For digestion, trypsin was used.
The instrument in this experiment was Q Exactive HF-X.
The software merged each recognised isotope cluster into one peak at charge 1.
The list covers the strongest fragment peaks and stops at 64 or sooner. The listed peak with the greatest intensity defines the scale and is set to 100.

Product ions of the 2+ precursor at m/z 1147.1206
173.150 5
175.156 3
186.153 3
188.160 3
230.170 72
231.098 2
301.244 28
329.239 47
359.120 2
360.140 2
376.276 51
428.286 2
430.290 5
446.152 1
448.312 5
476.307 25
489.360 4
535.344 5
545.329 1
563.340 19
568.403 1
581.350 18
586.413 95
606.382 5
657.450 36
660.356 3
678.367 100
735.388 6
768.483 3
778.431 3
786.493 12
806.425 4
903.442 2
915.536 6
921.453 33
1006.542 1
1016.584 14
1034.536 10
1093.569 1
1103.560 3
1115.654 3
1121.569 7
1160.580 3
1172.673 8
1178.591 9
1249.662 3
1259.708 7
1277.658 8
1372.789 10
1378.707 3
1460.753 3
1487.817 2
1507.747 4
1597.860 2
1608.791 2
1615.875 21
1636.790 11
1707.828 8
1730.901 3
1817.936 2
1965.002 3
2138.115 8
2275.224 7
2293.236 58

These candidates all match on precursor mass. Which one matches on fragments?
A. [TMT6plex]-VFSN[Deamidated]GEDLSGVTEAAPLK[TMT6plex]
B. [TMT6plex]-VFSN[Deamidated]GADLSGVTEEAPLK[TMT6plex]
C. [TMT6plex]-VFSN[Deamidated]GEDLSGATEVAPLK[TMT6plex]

The answer is B. Matches among the b and y ions: 15 for A, 31 for B and 15 for C.

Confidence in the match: near certain
Matched peaks: 230.170: whole tag, 231.098: TE internal, 301.244: a1, 329.239: b1, 359.120: N[Deamidated]GAD internal, 360.140: TEE internal, 376.276: y1, 448.312: a2, 476.307: b2, 489.360: y2, 535.344: a3, 545.329: b3-18, 563.340: b3, 568.403: y3-18, 586.413: y3, 657.450: y4, 660.356: b4-18, 678.367: b4, 735.388: b5, 768.483: y5-18, 778.431: a6, 786.493: y5, 806.425: b6, 903.442: b7-18, 915.536: y6, 921.453: b7, 1006.542: a8, 1016.584: y7, 1034.536: b8, 1093.569: a9, 1103.560: b9-18, 1115.654: y8, 1121.569: b9, 1160.580: b10-18, 1172.673: y9, 1178.591: b10, 1249.662: a11, 1259.708: y10, 1277.658: b11, 1372.789: y11, 1378.707: b12, 1487.817: y12, 1507.747: b13, 1597.860: y14-18, 1608.791: a14, 1615.875: y14, 1636.790: b14, 1707.828: b15, 1730.901: y15, 1817.936: y16, 1965.002: y17, 2293.236: prec